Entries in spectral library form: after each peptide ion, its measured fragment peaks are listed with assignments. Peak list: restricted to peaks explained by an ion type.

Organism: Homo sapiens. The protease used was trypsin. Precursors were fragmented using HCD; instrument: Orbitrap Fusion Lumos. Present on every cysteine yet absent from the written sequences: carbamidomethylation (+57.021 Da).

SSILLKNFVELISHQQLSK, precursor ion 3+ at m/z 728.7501
[
	mz[175.071]=16 <b2>
	mz[234.145]=26 <y2>
	mz[270.144]=67 <b3-H2O>
	mz[288.155]=53 <b3>
	mz[401.239]=36 <b4>
	mz[414.221]=17 <y7 2+>
	mz[475.287]=18 <y4>
	mz[481.213]=18 <internal-SHQQ>
	mz[514.322]=21 <b5>
	mz[603.347]=15 <y5>
	mz[740.403]=32 <y6>
	mz[827.439]=100 <y7>
	mz[892.507]=18 <y15 2+>
	mz[903.529]=23 <b8>
	mz[940.523]=47 <y8>
	mz[1131.638]=16 <b10>
]
Assignment confidence: 0.99